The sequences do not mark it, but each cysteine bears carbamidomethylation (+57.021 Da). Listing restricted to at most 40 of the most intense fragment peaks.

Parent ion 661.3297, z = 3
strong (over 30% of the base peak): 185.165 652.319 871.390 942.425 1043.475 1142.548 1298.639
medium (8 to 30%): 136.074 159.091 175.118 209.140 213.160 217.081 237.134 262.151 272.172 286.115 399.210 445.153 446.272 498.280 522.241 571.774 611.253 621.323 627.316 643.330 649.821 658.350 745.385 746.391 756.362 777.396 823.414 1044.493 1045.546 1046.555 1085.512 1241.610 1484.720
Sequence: VLNGNWGVVTADEEVHSR (prob. 99%)
Bonds covered: 13 of 17
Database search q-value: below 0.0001
From protein: 3'(2'),5'-bisphosphate nucleotidase (SMACR_05709, A0A8S8ZSU2)
Protein positions: 419-436
Species: Sordaria macrospora
Neutral mass: 1980.967 Da
Order not shown by the fragments: V1-L2, N3-W6
Annotated peaks: 175.12 y1 | 262.15 y2 | 399.21 y3 | 498.28 y4 | 627.32 y5 | 756.36 y6 | 871.39 y7 | 942.43 y8 | 1043.48 y9 | 522.24 y9++ | 1142.55 y10 | 571.77 y10++ | 1241.61 y11 | 1298.64 y12 | 649.82 y12++ | 213.16 b2 | 823.41 b8-NH3 | 185.17 a2 | 209.14 internal-VH-CO | 237.13 internal-VH | 286.12 internal-NGN | 445.15 internal-ADEE | 159.09 imm(W)

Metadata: Sample species: Sordaria macrospora. Sample details: strain: R19027 (wild type); genotype: wild type; genome: PRJNA391581; material: mycelium; time: 7 days; medium: BMM liquid medium; method: trypsin digestion, pH 8. Protein digestion was performed with trypsin.